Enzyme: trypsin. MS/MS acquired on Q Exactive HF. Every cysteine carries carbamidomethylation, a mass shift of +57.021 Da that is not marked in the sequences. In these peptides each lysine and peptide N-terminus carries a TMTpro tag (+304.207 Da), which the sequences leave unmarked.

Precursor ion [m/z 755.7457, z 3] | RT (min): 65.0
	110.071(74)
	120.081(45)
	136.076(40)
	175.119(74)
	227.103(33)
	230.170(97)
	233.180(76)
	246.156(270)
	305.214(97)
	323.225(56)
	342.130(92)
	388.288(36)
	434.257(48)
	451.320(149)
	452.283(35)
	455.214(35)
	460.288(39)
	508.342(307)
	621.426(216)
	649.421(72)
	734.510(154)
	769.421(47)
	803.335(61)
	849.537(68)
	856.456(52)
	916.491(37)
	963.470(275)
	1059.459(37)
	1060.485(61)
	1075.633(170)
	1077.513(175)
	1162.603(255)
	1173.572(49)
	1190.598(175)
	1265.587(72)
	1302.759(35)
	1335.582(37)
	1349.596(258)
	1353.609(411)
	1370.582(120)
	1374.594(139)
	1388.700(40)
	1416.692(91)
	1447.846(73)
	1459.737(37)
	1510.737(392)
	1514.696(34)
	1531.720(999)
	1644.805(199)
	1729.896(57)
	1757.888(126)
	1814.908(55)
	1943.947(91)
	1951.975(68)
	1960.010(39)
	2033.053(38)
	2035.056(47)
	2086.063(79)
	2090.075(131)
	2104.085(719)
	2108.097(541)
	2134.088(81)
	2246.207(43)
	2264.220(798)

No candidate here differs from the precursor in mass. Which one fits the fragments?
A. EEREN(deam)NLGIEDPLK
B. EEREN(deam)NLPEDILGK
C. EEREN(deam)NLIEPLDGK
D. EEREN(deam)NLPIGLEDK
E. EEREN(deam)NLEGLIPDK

It is B, EEREN(deam)NLPEDILGK.

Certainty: 95%
Labelled peaks: 305.214 is cleaved tag, 342.130 is internal PED, 434.257 is b1+, 451.320 is y1+, 455.214 is internal LPED, 508.342 is y2+, 621.426 is y3+, 734.510 is y4+, 849.537 is y5+, 916.491 is y13++, 963.470 is b5+, 1060.485 is b6-NH3+, 1075.633 is y7+, 1077.513 is b6+, 1162.603 is a7+, 1173.572 is b7-NH3+, 1190.598 is b7+, 1302.759 is y9+, 1388.700 is a9+, 1416.692 is b9+, 1514.696 is b10-NH3+, 1531.720 is b10+, 1644.805 is b11+, 1729.896 is a12+, 1757.888 is b12+, 1814.908 is b13+